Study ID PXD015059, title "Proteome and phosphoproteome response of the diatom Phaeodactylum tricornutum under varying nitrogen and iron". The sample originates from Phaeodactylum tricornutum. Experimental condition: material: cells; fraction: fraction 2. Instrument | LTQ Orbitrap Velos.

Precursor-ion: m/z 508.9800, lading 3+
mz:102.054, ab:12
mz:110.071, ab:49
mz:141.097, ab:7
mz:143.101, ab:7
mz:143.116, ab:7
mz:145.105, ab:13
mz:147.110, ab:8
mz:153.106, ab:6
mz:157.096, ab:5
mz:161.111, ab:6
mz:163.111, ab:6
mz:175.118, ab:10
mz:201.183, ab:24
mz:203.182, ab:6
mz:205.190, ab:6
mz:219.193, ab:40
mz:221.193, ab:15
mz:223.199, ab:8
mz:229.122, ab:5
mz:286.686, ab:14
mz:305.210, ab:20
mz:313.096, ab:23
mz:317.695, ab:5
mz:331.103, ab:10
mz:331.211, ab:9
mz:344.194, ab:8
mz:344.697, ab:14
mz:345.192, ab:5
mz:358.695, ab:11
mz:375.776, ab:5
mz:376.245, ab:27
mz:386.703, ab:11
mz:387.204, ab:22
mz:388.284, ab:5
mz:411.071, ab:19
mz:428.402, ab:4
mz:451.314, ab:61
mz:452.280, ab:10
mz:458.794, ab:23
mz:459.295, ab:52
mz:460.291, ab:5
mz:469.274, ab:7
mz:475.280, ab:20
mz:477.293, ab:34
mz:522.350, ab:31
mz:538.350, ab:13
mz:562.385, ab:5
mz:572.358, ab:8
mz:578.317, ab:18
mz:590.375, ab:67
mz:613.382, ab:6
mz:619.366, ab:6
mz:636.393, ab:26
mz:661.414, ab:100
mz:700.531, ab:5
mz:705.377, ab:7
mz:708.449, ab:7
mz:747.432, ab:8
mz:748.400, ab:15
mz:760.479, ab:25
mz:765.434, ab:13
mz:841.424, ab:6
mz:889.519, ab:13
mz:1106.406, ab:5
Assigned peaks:
m/z 451.314: y1+
m/z 522.350: y2+
m/z 636.393: y3+
m/z 765.434: y4+
m/z 376.245: b1+
m/z 477.293: b2+
m/z 590.375: b3+
m/z 661.414: b4+
m/z 760.479: b5+
m/z 889.519: b6+
m/z 619.366: y3-NH3+
m/z 747.432: y4-H2O+
m/z 748.400: y4-NH3+
m/z 562.385: a3+
m/z 102.054: Imm-E
m/z 305.210: whole tag
Peptide call: [iTRAQ8plex]-ATLAVENAK[iTRAQ8plex]
Conf.: near certain, 99%
Modifications: an iTRAQ 8-plex tag on the N-terminus and an iTRAQ 8-plex tag on K9
Formula: C53[13C]14H117N17[15N]2O20
Precursor mass error: +3.2 ppm
Bond coverage: 8 of 8
Precursor neutral mass: 1523.918 Da